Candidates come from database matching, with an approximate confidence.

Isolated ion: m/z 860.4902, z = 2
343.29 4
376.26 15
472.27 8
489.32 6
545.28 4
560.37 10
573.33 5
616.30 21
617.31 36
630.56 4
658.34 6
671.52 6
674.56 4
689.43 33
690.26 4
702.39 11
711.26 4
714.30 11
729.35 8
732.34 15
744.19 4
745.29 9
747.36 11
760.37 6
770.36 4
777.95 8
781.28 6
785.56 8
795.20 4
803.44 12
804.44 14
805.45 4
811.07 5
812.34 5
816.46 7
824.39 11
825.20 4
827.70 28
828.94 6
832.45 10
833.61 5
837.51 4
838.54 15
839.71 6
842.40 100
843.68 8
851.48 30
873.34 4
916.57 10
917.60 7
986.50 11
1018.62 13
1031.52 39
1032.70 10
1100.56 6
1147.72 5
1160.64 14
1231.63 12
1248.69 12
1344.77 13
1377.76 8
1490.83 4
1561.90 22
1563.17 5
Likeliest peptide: [TMT6plex]-LETETLDEAIK[TMT6plex] (0.99)
Mods: a TMT 6/10/11-plex tag on the N-terminus and a TMT 6/10/11-plex tag on K11
Mass error: -2.9 ppm
Matched intensity: 41%
Bonds covered: 10 of 10
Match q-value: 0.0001
Protein match: Methylmalonate-semialdehyde/malonate-semialdehyde dehydrogenase [acylating], mitochondrial (Aldh6a1, Q02253)
Residues: 426-436
Taxon: Rattus norvegicus
Observed mass: 1718.966 Da
Peptide ends: one end was not made by the enzyme
Identified fragments:
mz,ion
1031.52,b7
689.43,y4
851.48,p-H2O++
376.26,y1
804.44,y5
1160.64,b8
1344.77,b10
1018.62,y7
1248.69,y9
1231.63,b9
803.44,b5
702.39,b4
916.57,b6
1032.70,b7 isotope
560.37,y3
472.27,b2
1377.76,y10
785.56,b5-H2O
489.32,y2
671.52,y4-H2O
573.33,b3
1147.72,y8
805.45,y5 isotope
690.26,y4 isotope
545.28,a3
343.29,b1

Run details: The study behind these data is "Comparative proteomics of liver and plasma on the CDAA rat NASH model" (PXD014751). Origin (species): Rattus norvegicus. The sample: strain: Han Wistar (RjHan:WI); time: 12 weeks on diet; diet: CDAA and CSAA animals mixed in one TMT plex. Enzymatic digestion was performed using trypsin. The spectra come from Orbitrap Fusion Lumos, and fragmentation was by CID. Fragment m/z values are accurate only to about 0.5.